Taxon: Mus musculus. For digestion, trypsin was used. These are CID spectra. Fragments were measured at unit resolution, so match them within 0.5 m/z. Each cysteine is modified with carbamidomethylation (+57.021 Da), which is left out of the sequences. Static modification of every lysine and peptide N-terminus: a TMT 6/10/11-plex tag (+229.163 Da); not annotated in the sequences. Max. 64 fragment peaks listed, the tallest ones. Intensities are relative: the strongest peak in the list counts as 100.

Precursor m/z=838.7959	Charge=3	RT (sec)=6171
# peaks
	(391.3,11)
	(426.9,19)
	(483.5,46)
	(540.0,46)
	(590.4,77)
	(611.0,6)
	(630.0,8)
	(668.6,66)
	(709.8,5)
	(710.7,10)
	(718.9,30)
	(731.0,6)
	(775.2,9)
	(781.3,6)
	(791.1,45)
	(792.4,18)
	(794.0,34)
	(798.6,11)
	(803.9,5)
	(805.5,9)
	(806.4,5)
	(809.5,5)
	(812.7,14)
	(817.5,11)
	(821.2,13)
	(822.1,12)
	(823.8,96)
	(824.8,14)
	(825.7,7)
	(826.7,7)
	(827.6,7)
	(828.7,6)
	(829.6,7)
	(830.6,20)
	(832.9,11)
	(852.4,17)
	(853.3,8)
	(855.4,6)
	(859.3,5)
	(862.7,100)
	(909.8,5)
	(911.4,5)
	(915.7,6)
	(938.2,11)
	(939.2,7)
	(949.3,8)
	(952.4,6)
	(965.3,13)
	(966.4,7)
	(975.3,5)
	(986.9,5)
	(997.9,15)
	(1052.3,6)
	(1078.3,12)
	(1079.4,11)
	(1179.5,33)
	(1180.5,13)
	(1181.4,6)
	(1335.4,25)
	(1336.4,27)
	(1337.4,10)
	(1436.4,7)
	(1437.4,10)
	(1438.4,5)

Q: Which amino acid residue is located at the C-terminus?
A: R = arginine.

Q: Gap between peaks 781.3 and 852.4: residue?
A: Gap of 71.1 observed, consistent with residue mass 71.0 for alanine (A).

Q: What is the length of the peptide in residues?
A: It has 21 residues.

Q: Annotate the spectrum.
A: 791.1: y7, 938.2: y8 +F, 1052.3: y9 +N, 1335.4: y11 +PW, 668.6: y11²⁺, 1436.4: y12 +T, 718.9: y12²⁺, 775.2: y13²⁺ +I, 952.4: y17²⁺, 781.3: b6, 391.3: b6²⁺, 852.4: b7 +A, 965.3: b8 +I, 1078.3: b9 +I, 1179.5: b10 +T, 590.4: b10²⁺, 862.7: b14²⁺, 426.9: a2 or b7²⁺, 832.9: prec-H2O³⁺, 853.3: b7 M+1, 939.2: y8 M+1, 966.4: b8 M+1, 1079.4: b9 M+1, 1180.5: b10 M+1, 1336.4: y11 M+1

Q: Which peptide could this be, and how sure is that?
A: QPVGVAAIITPWNFPSAM[+15.9949]ITR, 99%

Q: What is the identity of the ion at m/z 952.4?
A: It is y17²⁺ at m/z 952.4: the last 17 residues (VAAIITPWNFPSAMITR), charge 2+.

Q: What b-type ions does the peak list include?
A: b6, b7, b8, b9, b10 and b14.

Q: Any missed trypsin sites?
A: No site was missed.